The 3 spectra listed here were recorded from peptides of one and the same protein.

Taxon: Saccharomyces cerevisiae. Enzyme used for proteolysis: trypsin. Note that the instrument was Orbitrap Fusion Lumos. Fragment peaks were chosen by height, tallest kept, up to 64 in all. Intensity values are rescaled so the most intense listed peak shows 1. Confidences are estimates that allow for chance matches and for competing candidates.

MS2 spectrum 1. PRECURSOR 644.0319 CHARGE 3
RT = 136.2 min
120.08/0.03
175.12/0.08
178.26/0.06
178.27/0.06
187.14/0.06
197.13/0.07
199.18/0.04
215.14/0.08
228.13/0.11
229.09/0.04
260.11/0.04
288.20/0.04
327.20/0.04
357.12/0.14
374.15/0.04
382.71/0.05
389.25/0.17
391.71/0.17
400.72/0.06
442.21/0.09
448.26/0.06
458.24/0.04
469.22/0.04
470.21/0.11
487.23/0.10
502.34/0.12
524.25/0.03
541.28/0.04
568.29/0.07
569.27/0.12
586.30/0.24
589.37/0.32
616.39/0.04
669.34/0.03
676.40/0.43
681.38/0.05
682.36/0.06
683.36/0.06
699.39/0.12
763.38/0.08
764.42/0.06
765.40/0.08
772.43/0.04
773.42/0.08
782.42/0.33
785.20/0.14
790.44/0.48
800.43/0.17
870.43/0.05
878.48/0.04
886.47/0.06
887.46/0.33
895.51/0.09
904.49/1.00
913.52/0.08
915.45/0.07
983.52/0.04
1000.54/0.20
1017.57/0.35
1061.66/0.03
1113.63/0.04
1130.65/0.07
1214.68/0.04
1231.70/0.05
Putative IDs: {"QMNLVITLLNNSSITLR": 0.99}
Ions assigned: 175.12 y1+, 288.20 y2+, 389.25 y3+, 502.34 y4+, 589.37 y5+, 676.40 y6+, 790.44 y7+, 904.49 y8+, 1017.57 y9+, 1130.65 y10+, 1231.70 y11+, 260.11 b2+, 374.15 b3+, 487.23 b4+, 586.30 b5+, 699.39 b6+, 800.43 b7+, 913.52 b8+, 772.43 y7-H2O+, 773.42 y7-NH3+, 886.47 y8-H2O+, 887.46 y8-NH3+, 1000.54 y9-NH3+, 1113.63 y10-NH3+, 1214.68 y11-NH3+, 357.12 b3-NH3+, 469.22 b4-H2O+, 470.21 b4-NH3+, 568.29 b5-H2O+, 569.27 b5-NH3+, 681.38 b6-H2O+, 682.36 b6-NH3+, 782.42 b7-H2O+, 895.51 b8-H2O+, 187.14 internal IT-CO, 197.13 internal IT-H2O, 215.14 internal IT, 228.13 internal NL, 229.09 internal NN, 327.20 internal NLV, 458.24 internal MNLV

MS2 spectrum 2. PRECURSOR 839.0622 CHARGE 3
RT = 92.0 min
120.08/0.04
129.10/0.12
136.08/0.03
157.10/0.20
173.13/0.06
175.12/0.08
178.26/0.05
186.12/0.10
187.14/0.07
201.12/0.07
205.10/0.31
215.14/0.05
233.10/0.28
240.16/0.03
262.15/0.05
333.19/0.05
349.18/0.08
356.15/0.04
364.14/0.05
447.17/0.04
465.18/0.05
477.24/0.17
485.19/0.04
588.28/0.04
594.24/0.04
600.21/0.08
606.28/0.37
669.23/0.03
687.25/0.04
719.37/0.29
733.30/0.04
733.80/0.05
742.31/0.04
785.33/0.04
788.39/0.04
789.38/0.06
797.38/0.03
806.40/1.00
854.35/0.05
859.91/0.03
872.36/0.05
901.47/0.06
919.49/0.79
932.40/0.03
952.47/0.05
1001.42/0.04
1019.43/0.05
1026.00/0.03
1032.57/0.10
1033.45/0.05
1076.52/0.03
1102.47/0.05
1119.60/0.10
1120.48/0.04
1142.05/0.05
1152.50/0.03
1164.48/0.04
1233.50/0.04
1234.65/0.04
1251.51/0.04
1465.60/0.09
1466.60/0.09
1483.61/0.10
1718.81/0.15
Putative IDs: {"TMMTFGKPEEEDSILSLEQSSR": 0.99}
Ions assigned: 175.12 y1+, 262.15 y2+, 349.18 y3+, 477.24 y4+, 606.28 y5+, 719.37 y6+, 806.40 y7+, 919.49 y8+, 1032.57 y9+, 1119.60 y10+, 1718.81 y15+, 859.91 y15++, 952.47 y17++, 1026.00 y18++, 1076.52 y19++, 1142.05 y20++, 233.10 b2+, 364.14 b3+, 465.18 b4+, 797.38 b7+, 1152.50 b10+, 1483.61 b13+, 742.31 b13++, 588.28 y5-H2O+, 788.39 y7-H2O+, 789.38 y7-NH3+, 901.47 y8-H2O+, 447.17 b4-H2O+, 594.24 b5-H2O+, 1465.60 b13-H2O+, 733.30 b13-H2O++, 205.10 a2+, 173.13 internal SI-CO, 186.12 internal GK, 201.12 internal SI, 333.19 internal FGK, 356.15 internal PEE, 485.19 internal PEEE, 600.21 internal PEEED, 687.25 internal PEEEDS, 120.08 F immonium, 733.80 b13-H2O++ 13C, 1466.60 b13-H2O+ 13C

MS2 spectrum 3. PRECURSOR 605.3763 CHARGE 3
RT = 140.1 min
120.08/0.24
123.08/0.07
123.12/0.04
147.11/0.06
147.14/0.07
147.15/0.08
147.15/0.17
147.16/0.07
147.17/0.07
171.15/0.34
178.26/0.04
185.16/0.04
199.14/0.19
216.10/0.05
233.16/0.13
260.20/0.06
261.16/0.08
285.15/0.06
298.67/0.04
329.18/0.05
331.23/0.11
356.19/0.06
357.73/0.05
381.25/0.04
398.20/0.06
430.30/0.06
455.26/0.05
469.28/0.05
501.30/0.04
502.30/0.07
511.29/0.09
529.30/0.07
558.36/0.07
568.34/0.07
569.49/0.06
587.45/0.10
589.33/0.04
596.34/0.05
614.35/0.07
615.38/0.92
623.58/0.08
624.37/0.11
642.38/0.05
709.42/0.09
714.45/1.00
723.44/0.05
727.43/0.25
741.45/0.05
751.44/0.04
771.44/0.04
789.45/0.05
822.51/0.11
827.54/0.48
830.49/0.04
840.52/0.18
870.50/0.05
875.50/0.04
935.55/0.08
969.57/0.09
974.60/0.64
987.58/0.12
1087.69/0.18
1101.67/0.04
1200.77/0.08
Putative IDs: {"VVSLSQLLFIVGQVAIK": 0.99}
Ions assigned: 147.11 y1+, 260.20 y2+, 331.23 y3+, 430.30 y4+, 558.36 y5+, 615.38 y6+, 714.45 y7+, 357.73 y7++, 827.54 y8+, 974.60 y9+, 1087.69 y10+, 1200.77 y11+, 199.14 b2+, 614.35 b6+, 727.43 b7+, 840.52 b8+, 987.58 b9+, 381.25 b4-H2O+, 596.34 b6-H2O+, 709.42 b7-H2O+, 822.51 b8-H2O+, 969.57 b9-H2O+, 171.15 a2+, 216.10 internal SQ, 233.16 internal LF-CO, 261.16 internal LF, 285.15 internal VGQ, 329.18 internal LSQ, 356.19 internal GQVA, 120.08 F immonium

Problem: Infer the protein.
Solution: Condensin complex subunit 1 (YCS4, Q06156).

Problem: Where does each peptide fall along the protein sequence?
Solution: QMNLVITLLNNSSITLR (312-328), TMMTFGKPEEEDSILSLEQSSR (818-839), VVSLSQLLFIVGQVAIK (840-856).

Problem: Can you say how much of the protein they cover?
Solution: Together they cover 56 out of 1176 residues (5%).